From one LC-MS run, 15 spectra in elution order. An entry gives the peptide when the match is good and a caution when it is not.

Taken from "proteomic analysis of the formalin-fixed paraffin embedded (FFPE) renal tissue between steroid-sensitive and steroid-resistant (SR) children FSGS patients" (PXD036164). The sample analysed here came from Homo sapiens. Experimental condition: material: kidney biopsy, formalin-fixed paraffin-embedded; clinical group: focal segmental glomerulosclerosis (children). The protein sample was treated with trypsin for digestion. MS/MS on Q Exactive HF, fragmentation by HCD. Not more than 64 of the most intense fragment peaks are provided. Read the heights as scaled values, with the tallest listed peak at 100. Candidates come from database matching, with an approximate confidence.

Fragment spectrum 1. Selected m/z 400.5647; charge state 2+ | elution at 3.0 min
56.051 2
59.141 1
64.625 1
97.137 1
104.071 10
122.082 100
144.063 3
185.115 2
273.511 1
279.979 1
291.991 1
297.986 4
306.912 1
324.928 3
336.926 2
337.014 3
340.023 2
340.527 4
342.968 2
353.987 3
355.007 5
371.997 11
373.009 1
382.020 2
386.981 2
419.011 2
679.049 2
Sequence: no peptide assigned
Precursor neutral mass: 799.115 Da

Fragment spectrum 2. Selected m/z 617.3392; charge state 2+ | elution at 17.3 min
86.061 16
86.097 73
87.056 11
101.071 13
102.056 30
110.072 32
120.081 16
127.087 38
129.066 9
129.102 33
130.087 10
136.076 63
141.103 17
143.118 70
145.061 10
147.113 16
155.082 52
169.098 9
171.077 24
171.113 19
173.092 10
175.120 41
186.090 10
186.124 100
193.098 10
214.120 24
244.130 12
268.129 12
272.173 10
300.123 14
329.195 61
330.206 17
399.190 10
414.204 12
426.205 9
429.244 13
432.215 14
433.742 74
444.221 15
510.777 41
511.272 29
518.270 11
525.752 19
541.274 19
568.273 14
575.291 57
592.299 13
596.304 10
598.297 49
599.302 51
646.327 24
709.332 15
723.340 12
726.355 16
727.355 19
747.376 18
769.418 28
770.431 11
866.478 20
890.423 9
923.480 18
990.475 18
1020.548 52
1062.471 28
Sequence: none found
Precursor neutral mass: 1232.664 Da
Part of the spectrum fits: GLDGYQGPDGPR (2+), giving b2 171.113, y1 175.120, y2 272.173, y3 329.195, y4 444.221, y5 541.274, y6 598.297, y7 726.355

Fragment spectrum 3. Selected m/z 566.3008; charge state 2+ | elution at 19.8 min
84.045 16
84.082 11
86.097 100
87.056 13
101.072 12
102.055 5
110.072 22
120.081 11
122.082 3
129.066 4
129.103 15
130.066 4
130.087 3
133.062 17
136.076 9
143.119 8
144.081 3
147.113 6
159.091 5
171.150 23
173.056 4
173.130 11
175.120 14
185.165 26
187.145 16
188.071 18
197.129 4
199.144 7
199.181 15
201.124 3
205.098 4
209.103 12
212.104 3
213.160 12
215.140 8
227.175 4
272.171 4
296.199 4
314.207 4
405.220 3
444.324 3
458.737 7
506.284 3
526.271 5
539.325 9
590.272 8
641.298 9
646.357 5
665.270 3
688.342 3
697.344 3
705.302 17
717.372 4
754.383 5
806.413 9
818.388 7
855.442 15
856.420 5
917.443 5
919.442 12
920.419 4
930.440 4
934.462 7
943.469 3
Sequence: VLTLDGM(ox)NPR (firm)
Theoretical neutral mass: 1130.5754 Da
Explained intensity: 38%
Backbone bonds with an ion: 6 of 9
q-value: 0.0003
Precursor neutral mass: 1130.587 Da
Order not fixed by the main ion series: V1-L2, G6-N8
Identified fragments:
- imm L/I, 86.097
- imm N, 87.056
- y1, 175.120
- a2, 185.165
- b2, 213.160
- y2, 272.171
- b3-H2O, 296.199
- b3, 314.207
- y5, 590.272
- y6-CH4SO, 641.298
- y6, 705.302
- y7-CH4SO, 754.383
- y7, 818.388
- y8, 919.442

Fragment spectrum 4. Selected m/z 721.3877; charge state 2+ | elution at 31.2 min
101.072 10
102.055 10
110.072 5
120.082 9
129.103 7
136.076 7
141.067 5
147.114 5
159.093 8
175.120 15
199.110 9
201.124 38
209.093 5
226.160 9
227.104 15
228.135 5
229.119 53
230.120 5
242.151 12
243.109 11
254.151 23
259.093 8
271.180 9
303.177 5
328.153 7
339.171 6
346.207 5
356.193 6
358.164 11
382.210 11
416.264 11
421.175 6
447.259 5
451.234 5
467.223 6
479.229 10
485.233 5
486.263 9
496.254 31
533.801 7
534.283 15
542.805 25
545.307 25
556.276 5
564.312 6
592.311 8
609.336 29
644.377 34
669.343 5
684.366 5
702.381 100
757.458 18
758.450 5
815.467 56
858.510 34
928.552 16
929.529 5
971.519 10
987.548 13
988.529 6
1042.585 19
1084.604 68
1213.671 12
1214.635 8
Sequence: VEEPETLVELQR (firm)
Theoretical neutral mass: 1440.7460 Da
Explained intensity: 41%
Backbone bonds with an ion: 10 of 11
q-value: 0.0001
Precursor neutral mass: 1440.761 Da
Order not fixed by the main ion series: V1-E2
Identified fragments:
- imm Q, 101.072
- imm E, 102.055
- y1, 175.120
- a2, 201.124
- b2, 229.119
- b2 iso1, 230.120
- y2, 303.177
- PET internal, 328.153
- b3, 358.164
- y3, 416.264
- y9-H2O 2+, 533.801
- y9 2+, 542.805
- y4, 545.307
- y5, 644.377
- y6, 757.458
- y7, 858.510
- y8, 987.548
- y9, 1084.604

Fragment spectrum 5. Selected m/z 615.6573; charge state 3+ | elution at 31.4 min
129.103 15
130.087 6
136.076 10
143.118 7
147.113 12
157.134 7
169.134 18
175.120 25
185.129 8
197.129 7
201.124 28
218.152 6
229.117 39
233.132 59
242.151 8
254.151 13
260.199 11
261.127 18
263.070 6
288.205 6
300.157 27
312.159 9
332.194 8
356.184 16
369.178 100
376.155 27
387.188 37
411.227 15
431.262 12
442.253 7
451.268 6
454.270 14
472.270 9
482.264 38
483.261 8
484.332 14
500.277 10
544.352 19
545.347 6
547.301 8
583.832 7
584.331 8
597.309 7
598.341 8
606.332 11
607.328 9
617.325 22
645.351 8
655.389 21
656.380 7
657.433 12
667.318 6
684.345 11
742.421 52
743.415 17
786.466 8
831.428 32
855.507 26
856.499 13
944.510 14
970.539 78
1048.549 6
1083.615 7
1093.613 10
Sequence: LQEQNAIDM(ox)EIIVNAK (good)
Theoretical neutral mass: 1843.9350 Da
Explained intensity: 14%
Backbone bonds with an ion: 10 of 15
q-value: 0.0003
Precursor neutral mass: 1843.950 Da
Order not fixed by the main ion series: L1-Q2, E3-A6, D8-M9
Identified fragments:
- y1-H2O, 129.103
- y1-NH3, 130.087
- y1, 147.113
- y2-NH3, 201.124
- y2, 218.152
- b2, 242.151
- y3, 332.194
- y4, 431.262
- y5, 544.352
- y6, 657.433
- b6-NH3, 667.318
- b6, 684.345
- y7, 786.466
- y9, 1048.549

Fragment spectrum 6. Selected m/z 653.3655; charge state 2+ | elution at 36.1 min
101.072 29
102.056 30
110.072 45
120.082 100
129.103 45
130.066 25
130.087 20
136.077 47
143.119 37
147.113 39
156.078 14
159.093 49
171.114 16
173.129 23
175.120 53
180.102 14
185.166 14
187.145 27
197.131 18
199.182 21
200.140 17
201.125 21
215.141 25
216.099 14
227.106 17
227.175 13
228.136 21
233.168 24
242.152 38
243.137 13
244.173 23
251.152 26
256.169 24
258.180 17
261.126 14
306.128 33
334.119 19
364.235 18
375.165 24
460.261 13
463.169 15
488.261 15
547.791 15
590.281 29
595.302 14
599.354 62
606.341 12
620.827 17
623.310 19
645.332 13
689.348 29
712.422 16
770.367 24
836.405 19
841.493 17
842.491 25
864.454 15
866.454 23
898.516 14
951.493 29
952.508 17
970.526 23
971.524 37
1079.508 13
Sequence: GALLSSIQNFQK (tentative)
Precursor neutral mass: 1304.716 Da
Identified fragments:
- a2, 101.072
- imm F, 120.082
- y1-H2O, 129.103
- y1-NH3, 130.087
- y1, 147.113
- b3, 242.152
- y7, 864.454
- y8, 951.493

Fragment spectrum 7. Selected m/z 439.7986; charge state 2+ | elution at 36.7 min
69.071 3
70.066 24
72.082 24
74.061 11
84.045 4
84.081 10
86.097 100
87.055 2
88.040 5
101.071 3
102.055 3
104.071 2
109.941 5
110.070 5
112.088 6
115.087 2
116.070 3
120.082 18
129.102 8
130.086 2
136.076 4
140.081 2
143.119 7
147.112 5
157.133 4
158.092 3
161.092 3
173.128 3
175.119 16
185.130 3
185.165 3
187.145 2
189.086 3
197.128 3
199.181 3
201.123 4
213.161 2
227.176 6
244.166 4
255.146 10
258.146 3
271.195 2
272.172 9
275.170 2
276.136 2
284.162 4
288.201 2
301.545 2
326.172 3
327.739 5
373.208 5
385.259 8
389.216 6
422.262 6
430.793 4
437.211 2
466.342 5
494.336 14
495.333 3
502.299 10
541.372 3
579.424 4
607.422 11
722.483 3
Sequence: PLLGLLPR (good)
Theoretical neutral mass: 877.5749 Da
Explained intensity: 50%
Backbone bonds with an ion: 3 of 7
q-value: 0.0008
Precursor neutral mass: 877.583 Da
Order not fixed by the main ion series: P1-L5
Identified fragments:
- imm P, 70.066
- imm L/I, 86.097
- imm R-NH3, 112.088
- y1-NH3, 158.092
- y1, 175.119
- LL-CO internal, 199.181
- LL internal, 227.176
- y2-NH3, 255.146
- y2, 272.172
- y3, 385.259
- parent-H2O 2+, 430.793
- a5, 466.342
- b5, 494.336
- a6, 579.424
- b6, 607.422

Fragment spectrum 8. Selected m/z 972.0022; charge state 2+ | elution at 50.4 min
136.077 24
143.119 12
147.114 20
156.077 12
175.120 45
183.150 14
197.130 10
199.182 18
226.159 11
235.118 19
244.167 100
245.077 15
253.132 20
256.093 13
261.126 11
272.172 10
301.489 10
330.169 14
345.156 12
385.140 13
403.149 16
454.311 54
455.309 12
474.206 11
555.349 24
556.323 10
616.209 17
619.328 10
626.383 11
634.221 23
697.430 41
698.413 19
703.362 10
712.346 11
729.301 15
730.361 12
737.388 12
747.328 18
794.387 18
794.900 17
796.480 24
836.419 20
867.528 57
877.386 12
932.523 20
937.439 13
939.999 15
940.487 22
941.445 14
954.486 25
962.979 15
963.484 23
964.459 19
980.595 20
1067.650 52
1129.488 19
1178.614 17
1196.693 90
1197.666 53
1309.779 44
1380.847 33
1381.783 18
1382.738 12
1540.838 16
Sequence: GTDEC(cam)AIESIAVAATPIPK (firm)
Theoretical neutral mass: 1941.9717 Da
Explained intensity: 53%
Backbone bonds with an ion: 13 of 18
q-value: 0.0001
Precursor neutral mass: 1941.990 Da
Order not fixed by the main ion series: G1-E4, C5-A6, P16-I17
Identified fragments:
- y1, 147.114
- y2, 244.167
- DE internal, 245.077
- b3-H2O, 256.093
- IES internal, 330.169
- b4-H2O, 385.140
- b4, 403.149
- y4, 454.311
- EC(cam)AI internal, 474.206
- y5, 555.349
- b6-H2O, 616.209
- y6, 626.383
- b6, 634.221
- y7, 697.430
- b7-H2O, 729.301
- y8, 796.480
- y9, 867.528
- parent-H2O 2+, 962.979
- parent-NH3 2+, 963.484
- y10, 980.595
- y11, 1067.650
- b11-H2O, 1129.488
- y12, 1196.693
- y13, 1309.779
- y15, 1540.838

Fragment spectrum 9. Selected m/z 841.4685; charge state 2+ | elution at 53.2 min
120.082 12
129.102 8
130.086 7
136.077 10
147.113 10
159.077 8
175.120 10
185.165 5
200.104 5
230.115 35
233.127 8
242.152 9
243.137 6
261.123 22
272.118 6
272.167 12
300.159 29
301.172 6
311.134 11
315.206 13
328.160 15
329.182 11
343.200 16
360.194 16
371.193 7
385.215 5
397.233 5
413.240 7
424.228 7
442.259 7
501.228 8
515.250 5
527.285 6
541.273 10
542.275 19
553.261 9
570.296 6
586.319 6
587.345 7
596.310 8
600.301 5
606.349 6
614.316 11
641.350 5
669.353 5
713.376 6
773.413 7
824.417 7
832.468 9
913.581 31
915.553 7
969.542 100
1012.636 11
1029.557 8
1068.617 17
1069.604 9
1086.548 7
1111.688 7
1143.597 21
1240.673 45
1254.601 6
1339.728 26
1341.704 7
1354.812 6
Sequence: no confident match
Precursor neutral mass: 1680.922 Da

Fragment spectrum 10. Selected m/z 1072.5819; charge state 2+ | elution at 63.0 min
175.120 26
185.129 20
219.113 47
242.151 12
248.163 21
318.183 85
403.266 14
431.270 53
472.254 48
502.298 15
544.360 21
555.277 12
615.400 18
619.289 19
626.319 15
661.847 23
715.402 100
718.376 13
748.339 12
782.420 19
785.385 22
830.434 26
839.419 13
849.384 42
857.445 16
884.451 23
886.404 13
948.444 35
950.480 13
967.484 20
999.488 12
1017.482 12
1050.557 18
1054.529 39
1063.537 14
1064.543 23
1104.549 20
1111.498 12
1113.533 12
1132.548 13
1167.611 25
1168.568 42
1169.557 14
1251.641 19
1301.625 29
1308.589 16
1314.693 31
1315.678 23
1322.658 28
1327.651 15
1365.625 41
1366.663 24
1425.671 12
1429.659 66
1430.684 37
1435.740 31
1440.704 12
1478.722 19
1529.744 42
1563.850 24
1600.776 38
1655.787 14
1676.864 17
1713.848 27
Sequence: AFVILASQFLSHDPEQLTK (firm)
Theoretical neutral mass: 2143.1314 Da
Explained intensity: 38%
Backbone bonds with an ion: 12 of 18
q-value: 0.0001
Precursor neutral mass: 2143.149 Da
Order not fixed by the main ion series: A1-F2, S7-Q8, P14-L17, T18-K19
Identified fragments:
- b2, 219.113
- y2, 248.163
- b3, 318.183
- b4, 431.270
- b5, 544.360
- b6, 615.400
- y6, 715.402
- y7, 830.434
- y15 2+, 857.445
- y8-NH3, 950.480
- y8, 967.484
- y9, 1054.529
- y10, 1167.611
- y11, 1314.693
- y13, 1529.744
- y14, 1600.776
- y15, 1713.848
Looks chimeric with: LAASEAATAISHQAIQILGGM(ox)GYVTEM(ox)PAER (3+), giving y1 175.120, b2 185.129, y4 472.254, y5 619.289, y6 748.339, y7 849.384, b13 1251.641, y15 1655.787

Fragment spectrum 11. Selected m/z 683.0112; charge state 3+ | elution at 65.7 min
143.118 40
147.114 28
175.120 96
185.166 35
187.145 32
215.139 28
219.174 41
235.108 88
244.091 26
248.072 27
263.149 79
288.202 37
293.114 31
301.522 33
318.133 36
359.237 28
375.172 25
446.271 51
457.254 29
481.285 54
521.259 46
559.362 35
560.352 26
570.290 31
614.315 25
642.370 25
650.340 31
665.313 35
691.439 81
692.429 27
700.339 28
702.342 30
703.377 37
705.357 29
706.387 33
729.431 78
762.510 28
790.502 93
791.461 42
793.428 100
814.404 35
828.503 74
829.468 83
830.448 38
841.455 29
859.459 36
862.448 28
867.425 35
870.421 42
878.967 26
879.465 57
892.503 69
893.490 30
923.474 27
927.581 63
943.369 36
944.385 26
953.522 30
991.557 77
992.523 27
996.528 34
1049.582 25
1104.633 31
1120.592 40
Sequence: SC(cam)SPYNSFIVVSM(ox)LSAIR (firm)
Theoretical neutral mass: 2045.9914 Da
Explained intensity: 26%
Backbone bonds with an ion: 11 of 17
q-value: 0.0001
Precursor neutral mass: 2046.012 Da
Order not fixed by the main ion series: S1-C2, S3-F8
Identified fragments:
- y1, 175.120
- b2, 248.072
- y2, 288.202
- y3, 359.237
- y4, 446.271
- y5, 559.362
- y6, 706.387
- y7-CH4SO, 729.431
- y7, 793.428
- y8, 892.503
- b8, 943.369
- y9, 991.557
- y10, 1104.633

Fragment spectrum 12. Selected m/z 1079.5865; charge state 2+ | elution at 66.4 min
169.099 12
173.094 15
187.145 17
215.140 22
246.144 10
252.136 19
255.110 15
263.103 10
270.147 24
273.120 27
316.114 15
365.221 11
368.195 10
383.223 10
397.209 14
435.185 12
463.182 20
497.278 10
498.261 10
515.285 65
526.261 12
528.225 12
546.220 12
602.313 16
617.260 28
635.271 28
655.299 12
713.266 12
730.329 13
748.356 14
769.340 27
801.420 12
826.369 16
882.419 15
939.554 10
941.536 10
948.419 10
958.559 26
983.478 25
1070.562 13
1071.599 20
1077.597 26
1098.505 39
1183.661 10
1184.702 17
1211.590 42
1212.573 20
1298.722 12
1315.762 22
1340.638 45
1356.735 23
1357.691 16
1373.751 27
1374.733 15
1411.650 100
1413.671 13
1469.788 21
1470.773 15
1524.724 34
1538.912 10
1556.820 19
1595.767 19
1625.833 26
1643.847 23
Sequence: unknown
Precursor neutral mass: 2157.158 Da
Part of the spectrum fits: TAFDEAIAELDTLNEESYK (2+), giving y3 397.209, b4 435.185, b6 635.271, b7 748.356, y6 769.340, y7 882.419, y12 1411.650

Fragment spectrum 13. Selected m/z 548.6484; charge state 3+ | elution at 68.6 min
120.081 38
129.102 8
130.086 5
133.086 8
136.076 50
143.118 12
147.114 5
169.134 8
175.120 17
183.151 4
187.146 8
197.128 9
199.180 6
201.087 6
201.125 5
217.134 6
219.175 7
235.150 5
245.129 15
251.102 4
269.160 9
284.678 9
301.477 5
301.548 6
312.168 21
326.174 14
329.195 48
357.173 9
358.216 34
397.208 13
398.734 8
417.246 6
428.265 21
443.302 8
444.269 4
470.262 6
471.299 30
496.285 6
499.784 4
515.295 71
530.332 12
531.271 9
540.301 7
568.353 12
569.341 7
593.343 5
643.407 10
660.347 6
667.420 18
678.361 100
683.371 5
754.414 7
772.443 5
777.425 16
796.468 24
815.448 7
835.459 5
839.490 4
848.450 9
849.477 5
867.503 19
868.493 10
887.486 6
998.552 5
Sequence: PFLLPVEAVYSVPGR (good)
Theoretical neutral mass: 1642.9083 Da
Explained intensity: 70%
Backbone bonds with an ion: 12 of 14
Precursor neutral mass: 1642.923 Da
Order not fixed by the main ion series: P1-F2, P13-G14
Identified fragments:
- imm F, 120.081
- imm Y, 136.076
- PV-CO internal, 169.134
- y1, 175.120
- PV internal, 197.128
- EA internal, 201.087
- a2, 217.134
- b2, 245.129
- YS internal, 251.102
- y3-NH3, 312.168
- PVE internal, 326.174
- y3, 329.195
- b3, 358.216
- PVEA internal, 397.208
- y4, 428.265
- a4, 443.302
- b4, 471.299
- y5, 515.295
- b5, 568.353
- y6-H2O, 660.347
- b6, 667.420
- y6, 678.361
- y7, 777.425
- b7, 796.468
- b8, 867.503

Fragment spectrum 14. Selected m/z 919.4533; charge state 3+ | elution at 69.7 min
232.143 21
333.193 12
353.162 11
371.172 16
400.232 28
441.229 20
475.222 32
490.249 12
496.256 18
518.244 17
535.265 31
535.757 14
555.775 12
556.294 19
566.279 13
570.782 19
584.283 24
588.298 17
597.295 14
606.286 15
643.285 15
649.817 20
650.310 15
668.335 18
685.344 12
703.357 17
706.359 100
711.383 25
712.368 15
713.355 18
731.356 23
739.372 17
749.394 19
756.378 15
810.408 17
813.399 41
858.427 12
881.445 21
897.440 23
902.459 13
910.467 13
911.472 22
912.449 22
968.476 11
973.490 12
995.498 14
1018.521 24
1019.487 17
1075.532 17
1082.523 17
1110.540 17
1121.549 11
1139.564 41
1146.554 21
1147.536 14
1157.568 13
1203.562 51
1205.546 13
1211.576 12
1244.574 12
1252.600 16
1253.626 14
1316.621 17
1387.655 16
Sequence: SAAPGGGSVAAAAAAMGAALGSM(ox)VGLM(ox)TYGR (good)
Theoretical neutral mass: 2755.3092 Da
Explained intensity: 30%
Backbone bonds with an ion: 12 of 30
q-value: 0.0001
Precursor neutral mass: 2755.338 Da
Order not fixed by the main ion series: S1-A12, M16-A18, G21-M23, T28-Y29, G30-R31
Identified fragments:
- y2, 232.143
- y4, 496.256
- y5, 643.285
- y12-H2O 2+, 649.817
- y12-NH3 2+, 650.310
- y13-H2O 2+, 685.344
- y7-CH4SO, 749.394
- y6, 756.378
- y7, 813.399
- b12, 897.440
- y8, 912.449
- b13, 968.476
- y9-CH4SO, 995.498
- y10-CH4SO, 1082.523
- b15, 1110.540
- y24-NH3 2+, 1121.549
- y11, 1203.562
- y12, 1316.621
- y13, 1387.655

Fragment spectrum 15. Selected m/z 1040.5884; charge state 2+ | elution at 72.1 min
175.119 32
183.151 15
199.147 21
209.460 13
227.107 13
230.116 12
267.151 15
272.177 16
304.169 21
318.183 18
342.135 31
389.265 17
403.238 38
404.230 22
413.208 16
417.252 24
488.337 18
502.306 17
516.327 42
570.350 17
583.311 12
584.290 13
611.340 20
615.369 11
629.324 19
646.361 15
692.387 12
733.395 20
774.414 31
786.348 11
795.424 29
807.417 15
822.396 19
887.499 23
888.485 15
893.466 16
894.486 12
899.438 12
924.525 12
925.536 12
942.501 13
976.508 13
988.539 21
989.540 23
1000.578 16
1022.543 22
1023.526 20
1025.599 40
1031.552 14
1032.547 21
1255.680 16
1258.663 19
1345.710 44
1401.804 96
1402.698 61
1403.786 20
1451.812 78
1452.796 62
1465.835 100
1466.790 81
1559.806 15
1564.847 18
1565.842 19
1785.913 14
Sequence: VVIGFVPLAEIM(ox)GYSTVLR (good)
Theoretical neutral mass: 2079.1438 Da
Explained intensity: 17%
Backbone bonds with an ion: 6 of 18
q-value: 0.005
Precursor neutral mass: 2079.162 Da
Order not fixed by the main ion series: I3-F5, P7-E10, I11-M12, G13-L18
Identified fragments:
- y1, 175.119
- b2, 199.147
- b5, 516.327
- y10-NH3 2+, 584.290
- y13 2+, 733.395
- y14-NH3 2+, 774.414
- y7, 795.424
- b10, 1025.599
- y14, 1564.847
- y14 iso1, 1565.842